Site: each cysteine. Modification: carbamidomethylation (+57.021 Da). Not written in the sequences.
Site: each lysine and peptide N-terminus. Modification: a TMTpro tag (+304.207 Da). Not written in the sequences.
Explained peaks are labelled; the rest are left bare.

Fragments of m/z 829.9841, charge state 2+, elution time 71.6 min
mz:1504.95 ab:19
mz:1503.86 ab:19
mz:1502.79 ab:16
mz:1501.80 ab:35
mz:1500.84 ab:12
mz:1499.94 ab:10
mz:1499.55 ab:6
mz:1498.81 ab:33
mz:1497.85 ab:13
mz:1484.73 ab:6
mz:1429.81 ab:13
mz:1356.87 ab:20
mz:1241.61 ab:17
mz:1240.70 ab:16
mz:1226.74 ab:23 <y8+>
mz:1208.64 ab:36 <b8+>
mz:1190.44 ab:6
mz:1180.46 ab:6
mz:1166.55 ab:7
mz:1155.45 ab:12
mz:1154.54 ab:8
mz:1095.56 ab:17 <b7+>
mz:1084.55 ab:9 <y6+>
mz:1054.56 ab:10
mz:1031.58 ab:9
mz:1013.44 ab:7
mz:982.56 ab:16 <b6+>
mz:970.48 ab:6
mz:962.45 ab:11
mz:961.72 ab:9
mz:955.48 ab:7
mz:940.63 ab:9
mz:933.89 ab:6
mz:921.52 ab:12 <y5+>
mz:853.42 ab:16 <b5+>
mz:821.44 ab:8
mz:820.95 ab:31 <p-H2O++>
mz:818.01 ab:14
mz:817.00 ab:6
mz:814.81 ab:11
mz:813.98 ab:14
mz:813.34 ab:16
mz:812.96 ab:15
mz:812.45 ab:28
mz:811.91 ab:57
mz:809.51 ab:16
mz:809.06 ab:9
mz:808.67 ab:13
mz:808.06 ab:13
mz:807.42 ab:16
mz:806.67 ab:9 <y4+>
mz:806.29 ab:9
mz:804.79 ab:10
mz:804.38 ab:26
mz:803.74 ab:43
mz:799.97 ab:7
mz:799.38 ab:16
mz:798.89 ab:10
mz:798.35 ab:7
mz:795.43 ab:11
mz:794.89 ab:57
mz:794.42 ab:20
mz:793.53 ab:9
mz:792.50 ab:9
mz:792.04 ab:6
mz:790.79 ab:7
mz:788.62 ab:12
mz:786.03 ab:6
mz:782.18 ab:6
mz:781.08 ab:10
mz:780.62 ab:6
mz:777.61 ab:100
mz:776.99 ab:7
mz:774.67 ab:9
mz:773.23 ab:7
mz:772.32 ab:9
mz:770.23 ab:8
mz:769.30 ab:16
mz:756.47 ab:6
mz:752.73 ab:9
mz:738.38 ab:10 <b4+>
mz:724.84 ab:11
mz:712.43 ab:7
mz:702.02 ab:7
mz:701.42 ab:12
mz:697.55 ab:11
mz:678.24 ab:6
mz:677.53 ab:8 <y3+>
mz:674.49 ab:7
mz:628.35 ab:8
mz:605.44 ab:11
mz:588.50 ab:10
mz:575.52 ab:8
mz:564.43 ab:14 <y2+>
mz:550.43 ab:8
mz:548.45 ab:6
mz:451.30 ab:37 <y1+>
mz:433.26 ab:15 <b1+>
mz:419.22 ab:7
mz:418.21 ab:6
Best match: QAAYDEILK
Chance of being right: 99%
Other contenders: none in contention
Modifications: only the fixed ones
Chemical formula: C63[13C]14H125N13[15N]4O22
Mass error: +0.0 ppm
Bonds covered: 7 of 8
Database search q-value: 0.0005
Source protein: Transcriptional regulator, TetR family (KY5_2218, A0A291Q6U5)
Protein positions: 142-150
Organism: Streptomyces formicae
Precursor neutral mass: 1657.954 Da

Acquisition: The sample comes from Streptomyces formicae. Conditions of this sample: material: whole-cell biomass; medium: SFM agar; time: 5 days growth. Protease used: trypsin. Measured on Orbitrap Eclipse (CID). Fragments were measured at unit resolution, so match them within 0.5 m/z.